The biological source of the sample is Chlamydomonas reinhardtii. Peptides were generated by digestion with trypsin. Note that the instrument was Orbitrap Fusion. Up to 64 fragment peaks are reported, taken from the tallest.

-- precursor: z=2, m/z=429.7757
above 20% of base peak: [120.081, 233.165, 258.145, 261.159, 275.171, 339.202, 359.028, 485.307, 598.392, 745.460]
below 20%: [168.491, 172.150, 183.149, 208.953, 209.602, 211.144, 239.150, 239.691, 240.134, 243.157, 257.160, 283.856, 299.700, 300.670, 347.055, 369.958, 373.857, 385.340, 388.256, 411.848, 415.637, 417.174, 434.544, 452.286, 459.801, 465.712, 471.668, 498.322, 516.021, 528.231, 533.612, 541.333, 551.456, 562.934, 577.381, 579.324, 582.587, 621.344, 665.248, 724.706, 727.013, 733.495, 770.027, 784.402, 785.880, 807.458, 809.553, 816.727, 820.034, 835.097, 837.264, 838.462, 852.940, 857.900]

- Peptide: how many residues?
  It contains 7 residues.

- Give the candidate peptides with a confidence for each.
  LFLPIQK (99%)

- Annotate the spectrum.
  120.08 -> Imm-F | 183.15 -> int. LP-CO | 211.14 -> int. LP | 233.17 -> a2 | 243.16 -> y4++ | 257.16 -> y2-H2O | 258.15 -> y2-NH3 | 261.16 -> b2 | 275.17 -> y2 | 299.70 -> y5++ | 339.20 -> int. PIQ | 388.26 -> y3 | 452.29 -> int. LPIQ | 485.31 -> y4 | 598.39 -> y5 | 745.46 -> y6

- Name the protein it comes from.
  Cilia- and flagella-associated protein 20 (CFAP20, A8IU92), residues 183 to 189.

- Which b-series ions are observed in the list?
  b2.

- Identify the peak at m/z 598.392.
  The ion y5 gives the peak at m/z 598.392; it corresponds to the last 5 residues (LPIQK), charge 1+.

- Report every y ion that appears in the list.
  y2, y3, y4, y5 and y6.